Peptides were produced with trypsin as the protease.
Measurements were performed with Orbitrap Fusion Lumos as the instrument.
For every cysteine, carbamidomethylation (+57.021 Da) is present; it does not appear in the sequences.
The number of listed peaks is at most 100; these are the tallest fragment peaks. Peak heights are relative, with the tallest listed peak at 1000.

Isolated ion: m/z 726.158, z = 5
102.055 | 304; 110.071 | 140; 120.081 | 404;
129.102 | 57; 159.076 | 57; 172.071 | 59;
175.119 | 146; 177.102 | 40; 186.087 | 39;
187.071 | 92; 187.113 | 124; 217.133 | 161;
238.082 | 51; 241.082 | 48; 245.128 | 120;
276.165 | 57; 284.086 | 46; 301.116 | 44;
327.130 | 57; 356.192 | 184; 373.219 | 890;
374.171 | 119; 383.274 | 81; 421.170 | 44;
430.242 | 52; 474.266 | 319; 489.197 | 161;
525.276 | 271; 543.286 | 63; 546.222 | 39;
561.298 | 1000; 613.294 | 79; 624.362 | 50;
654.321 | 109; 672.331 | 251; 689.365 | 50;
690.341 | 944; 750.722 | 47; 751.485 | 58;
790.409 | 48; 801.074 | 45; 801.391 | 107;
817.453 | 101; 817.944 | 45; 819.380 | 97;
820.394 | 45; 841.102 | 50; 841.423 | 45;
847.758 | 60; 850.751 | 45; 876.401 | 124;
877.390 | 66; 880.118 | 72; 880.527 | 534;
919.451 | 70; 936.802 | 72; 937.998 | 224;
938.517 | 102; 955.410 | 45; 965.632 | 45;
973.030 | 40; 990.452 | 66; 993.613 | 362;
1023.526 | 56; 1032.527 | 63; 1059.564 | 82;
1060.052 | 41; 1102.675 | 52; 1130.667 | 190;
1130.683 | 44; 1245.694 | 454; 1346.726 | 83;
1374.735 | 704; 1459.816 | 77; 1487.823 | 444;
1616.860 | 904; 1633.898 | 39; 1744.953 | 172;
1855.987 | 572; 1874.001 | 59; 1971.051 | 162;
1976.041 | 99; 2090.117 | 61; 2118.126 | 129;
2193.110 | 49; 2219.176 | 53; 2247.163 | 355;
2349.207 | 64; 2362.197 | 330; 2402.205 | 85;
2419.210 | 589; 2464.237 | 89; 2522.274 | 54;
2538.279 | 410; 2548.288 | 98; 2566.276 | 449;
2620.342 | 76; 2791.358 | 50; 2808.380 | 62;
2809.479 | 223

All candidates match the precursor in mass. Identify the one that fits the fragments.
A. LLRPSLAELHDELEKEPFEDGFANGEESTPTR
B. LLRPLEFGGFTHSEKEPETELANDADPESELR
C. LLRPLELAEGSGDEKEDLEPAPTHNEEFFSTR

A (LLRPSLAELHDELEKEPFEDGFANGEESTPTR). Matching the b and y ions to the spectrum gives 31 for A, 2 for B and 3 for C.

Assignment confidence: 0.99
Peak annotations: [(175.119, "y1"), (276.165, "y2"), (373.219, "y3"), (187.113, "y3++"), (474.266, "y4"), (561.298, "y5"), (690.341, "y6"), (819.380, "y7"), (876.401, "y8"), (990.452, "y9"), (877.390, "y16++"), (383.274, "b3"), (751.485, "b7"), (880.527, "b8"), (993.613, "b9"), (1130.667, "b10"), (1245.694, "b11"), (1374.735, "b12"), (1487.823, "b13"), (1616.860, "b14"), (1744.953, "b15"), (1874.001, "b16"), (1971.051, "b17"), (2118.126, "b18"), (1059.564, "b18++"), (2247.163, "b19"), (2362.197, "b20"), (2419.210, "b21"), (2566.276, "b22"), (2808.380, "b25"), (936.802, "b25+++"), (356.192, "y3-NH3"), (543.286, "y5-H2O"), (672.331, "y6-H2O"), (1855.987, "b16-H2O"), (2402.205, "b21-NH3"), (2548.288, "b22-H2O"), (2791.358, "b25-NH3"), (1102.675, "a10"), (1459.816, "a13"), (2090.117, "a18"), (2219.176, "a19"), (2538.279, "a22"), (159.076, "internal-GE-CO"), (172.071, "internal-NG"), (186.087, "internal-AN"), (187.071, "internal-GE"), (217.133, "internal-PF-CO"), (245.128, "internal-PF"), (301.116, "internal-NGE"), (374.171, "internal-EPF"), (489.197, "internal-PFED"), (546.222, "internal-PFEDG"), (102.055, "imm E"), (110.071, "imm H"), (120.081, "imm F")]